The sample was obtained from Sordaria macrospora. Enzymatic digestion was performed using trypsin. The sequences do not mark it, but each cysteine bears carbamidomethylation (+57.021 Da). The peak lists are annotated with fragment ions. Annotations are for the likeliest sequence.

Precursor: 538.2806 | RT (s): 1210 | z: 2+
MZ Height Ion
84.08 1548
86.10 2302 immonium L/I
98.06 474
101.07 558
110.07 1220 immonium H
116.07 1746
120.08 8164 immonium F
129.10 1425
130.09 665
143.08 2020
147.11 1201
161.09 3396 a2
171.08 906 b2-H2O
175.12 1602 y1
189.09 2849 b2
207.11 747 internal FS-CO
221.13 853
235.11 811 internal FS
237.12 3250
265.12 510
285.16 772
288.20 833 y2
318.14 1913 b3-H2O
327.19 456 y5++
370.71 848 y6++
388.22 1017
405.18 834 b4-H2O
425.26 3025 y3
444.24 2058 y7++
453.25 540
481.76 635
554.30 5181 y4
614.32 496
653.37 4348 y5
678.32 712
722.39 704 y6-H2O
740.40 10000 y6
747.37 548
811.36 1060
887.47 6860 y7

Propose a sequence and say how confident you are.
{"STFSVEHIR": "99%"}

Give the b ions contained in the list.
b2.